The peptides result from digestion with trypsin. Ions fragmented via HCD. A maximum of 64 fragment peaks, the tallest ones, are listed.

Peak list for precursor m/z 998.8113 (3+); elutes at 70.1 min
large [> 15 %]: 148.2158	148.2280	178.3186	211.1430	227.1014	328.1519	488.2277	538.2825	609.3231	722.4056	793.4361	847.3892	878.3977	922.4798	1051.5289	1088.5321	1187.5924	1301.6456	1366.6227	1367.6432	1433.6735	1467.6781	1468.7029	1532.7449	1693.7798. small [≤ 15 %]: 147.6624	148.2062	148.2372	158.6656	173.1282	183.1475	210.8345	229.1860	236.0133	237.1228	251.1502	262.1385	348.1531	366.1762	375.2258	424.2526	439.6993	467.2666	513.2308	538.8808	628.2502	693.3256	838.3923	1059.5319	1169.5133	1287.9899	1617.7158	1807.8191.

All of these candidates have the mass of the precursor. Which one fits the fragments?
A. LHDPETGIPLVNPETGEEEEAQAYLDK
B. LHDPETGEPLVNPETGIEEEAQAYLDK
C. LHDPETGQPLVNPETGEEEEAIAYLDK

C fits best. Matched b and y ions per candidate: 7 for A, 7 for B and 22 for C.

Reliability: 99%
Fragment ions:
183.1475 → int PL-CO
211.1430 → int PL
227.1014 → int PE
251.1502 → b2
262.1385 → y2
366.1762 → b3
375.2258 → y3
424.2526 → int PLVN
439.6993 → b8²⁺
488.2277 → b9²⁺
513.2308 → int PETGQ
538.2825 → y4
609.3231 → y5
693.3256 → b6
722.4056 → y6
793.4361 → y7
838.3923 → y15-H2O²⁺
847.3892 → y15²⁺
878.3977 → b8
922.4798 → y8
1051.5289 → y9
1088.5321 → b10
1187.5924 → b11
1301.6456 → b12
1366.6227 → y12
1467.6781 → y13
1693.7798 → y15
1807.8191 → y16